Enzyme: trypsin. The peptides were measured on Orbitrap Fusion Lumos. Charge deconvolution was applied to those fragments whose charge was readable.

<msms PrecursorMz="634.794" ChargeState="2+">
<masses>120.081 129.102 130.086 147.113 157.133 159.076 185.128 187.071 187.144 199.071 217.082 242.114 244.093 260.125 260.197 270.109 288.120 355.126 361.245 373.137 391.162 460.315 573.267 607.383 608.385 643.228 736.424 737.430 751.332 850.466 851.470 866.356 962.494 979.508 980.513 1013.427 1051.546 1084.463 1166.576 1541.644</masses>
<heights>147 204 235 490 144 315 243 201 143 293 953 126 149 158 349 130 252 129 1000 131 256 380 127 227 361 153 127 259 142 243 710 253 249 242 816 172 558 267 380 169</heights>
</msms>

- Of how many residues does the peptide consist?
  Length: 11 residues.

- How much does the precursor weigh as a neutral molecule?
  First m/z − 1.00728, then × 2: 1267.573 Da.

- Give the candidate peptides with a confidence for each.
  LAAFDC(+57.02)IDDTK (prob. 99%)

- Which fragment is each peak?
  y1 (147.113) | y9 (1084.463) | y7 (866.356) | b2 (185.128) | y1-NH3 (130.086) | y1-H2O (129.102) | y8 (1013.427) | imm. F (120.081) | a2 (157.133) | y6 (751.332)

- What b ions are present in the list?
  b2.

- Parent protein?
  Pumilio homolog 3 (Pum3, Q8BKS9), residues 404 to 414; the same sequence is also encoded elsewhere (other genes: 1).

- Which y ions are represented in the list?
  y1, y6, y7, y8 and y9.

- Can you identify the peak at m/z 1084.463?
  The peak at m/z 1084.463 is the ion y9, which here means the last 9 residues (AFDCIDDTK), charge 1+.